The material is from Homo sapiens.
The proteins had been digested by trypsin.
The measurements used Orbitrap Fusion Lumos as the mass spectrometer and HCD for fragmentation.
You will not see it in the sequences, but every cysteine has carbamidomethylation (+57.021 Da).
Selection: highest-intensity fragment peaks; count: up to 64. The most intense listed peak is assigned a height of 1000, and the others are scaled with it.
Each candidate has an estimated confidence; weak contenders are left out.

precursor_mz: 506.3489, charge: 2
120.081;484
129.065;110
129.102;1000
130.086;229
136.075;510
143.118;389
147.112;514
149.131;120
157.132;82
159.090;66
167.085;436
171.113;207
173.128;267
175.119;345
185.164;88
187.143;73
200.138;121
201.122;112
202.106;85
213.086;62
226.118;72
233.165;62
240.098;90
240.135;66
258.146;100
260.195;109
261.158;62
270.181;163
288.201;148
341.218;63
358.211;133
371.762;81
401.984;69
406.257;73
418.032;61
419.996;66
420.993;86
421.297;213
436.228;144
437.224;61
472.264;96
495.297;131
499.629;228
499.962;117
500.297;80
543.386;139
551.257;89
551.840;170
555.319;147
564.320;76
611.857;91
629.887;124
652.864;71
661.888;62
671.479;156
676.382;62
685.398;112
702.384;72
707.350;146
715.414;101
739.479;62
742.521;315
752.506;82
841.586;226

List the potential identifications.
GLVAKGLLLK
Match confidence: 99%

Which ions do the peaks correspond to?
y1-H2O (129.102), y1 (147.112), a2 (143.118), y7 (742.521), y1-NH3 (130.086), y8 (841.586), y8++ (421.297), b2 (171.113), b3 (270.181), y6 (671.479), y5 (543.386), y2 (260.195), b8 (752.506), y7++ (371.762), b4 (341.218)

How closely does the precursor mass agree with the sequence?
The calculated value is m/z 506.3499, and the resulting error is -1.9 ppm.

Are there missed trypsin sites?
1 in total, after K5.